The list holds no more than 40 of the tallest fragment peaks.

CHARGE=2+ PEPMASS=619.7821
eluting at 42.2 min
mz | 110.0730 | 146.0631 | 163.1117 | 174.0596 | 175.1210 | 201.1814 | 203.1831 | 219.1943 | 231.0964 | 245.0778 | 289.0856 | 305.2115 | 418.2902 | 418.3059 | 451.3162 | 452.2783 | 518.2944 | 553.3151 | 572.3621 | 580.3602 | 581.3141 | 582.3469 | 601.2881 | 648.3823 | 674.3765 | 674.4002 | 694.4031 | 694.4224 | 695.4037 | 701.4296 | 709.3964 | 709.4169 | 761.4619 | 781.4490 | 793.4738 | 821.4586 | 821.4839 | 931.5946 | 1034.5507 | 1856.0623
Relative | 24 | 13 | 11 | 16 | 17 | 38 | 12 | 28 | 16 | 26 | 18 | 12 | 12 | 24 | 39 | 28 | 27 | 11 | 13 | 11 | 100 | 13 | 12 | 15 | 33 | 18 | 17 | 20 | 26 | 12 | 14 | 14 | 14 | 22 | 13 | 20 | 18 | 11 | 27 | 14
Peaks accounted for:
- a1, 146.0631
- b1, 174.0596
- y1, 175.1210
- b2, 289.0856
- y4, 518.2944
- y6, 674.3765
- y7, 821.4586
Best hit: (ac)-MDEFGVLTER, high, 99%
PTMs: acetylation on the N-terminus | Molecular formula: C53H83N13O19S | Bond coverage: 6 of 9

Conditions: The biological source of the sample is Arachis hypogaea. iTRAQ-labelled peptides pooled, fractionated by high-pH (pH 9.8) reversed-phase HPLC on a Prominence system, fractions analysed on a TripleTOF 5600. Experimental condition: run type: fraction series; material: shell; extract: high-pH reversed-phase peptide fraction; itraq channels: mixed treatment conditions. The peptides come from proteins digested with trypsin. Spectra from TripleTOF 5600.